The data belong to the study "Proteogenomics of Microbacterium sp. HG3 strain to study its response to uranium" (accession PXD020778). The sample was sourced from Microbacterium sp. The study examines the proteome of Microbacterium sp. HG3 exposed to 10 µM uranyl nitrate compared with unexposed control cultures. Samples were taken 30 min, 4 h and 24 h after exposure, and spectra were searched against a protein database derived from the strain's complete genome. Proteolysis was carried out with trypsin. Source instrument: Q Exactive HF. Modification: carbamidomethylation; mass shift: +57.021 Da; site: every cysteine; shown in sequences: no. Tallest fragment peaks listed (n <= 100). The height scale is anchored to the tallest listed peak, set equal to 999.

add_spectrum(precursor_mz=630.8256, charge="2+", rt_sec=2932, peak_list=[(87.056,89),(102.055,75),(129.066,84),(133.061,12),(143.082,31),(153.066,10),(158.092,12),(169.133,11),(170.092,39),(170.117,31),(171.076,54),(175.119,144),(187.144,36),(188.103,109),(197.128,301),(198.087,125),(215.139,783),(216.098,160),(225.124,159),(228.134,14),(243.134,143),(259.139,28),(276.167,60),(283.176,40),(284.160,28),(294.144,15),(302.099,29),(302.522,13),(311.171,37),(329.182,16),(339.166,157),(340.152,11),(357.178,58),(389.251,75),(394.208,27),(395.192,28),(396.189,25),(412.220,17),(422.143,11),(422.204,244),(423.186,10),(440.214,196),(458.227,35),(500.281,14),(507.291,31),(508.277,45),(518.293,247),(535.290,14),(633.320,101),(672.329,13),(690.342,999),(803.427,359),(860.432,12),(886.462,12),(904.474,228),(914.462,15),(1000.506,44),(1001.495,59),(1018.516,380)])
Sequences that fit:
- EINTLGDELTR, 99%
Modifications: none | Formula: C52H89N15O21 | Calculated monoisotopic mass: 1259.6357 Da | Intensity explained: 80% | Bonds covered: 9 of 10 | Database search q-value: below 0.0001 | From protein: Flagellin (F6W70_14100, A0AAD3X1E7) | Precursor neutral mass: 1259.637 Da | Stretches of unproven order: E1-I2
Fragment ions:
- y(1), 175.119
- y(2), 276.167
- y(3), 389.251
- y(4), 518.293
- y(5), 633.320
- y(6), 690.342
- y(7), 803.427
- y(8), 904.474
- y(9), 1018.516
- b(2), 243.134
- b(3), 357.178
- b(4), 458.227
- y(1)-NH3, 158.092
- y(2)-NH3, 259.139
- y(4)-H2O, 500.281
- y(6)-H2O, 672.329
- y(8)-H2O, 886.462
- y(9)-H2O, 1000.506
- y(9)-NH3, 1001.495
- b(2)-H2O, 225.124
- b(3)-H2O, 339.166
- b(3)-NH3, 340.152
- b(4)-H2O, 440.214
- a(1), 102.055
- a(2), 215.139
- a(3), 329.182
- int(NT-CO), 188.103
- int(NT-H2O), 198.087
- int(NT), 216.098
- int(IN), 228.134
- int(GDE), 302.099
- imm(N), 87.056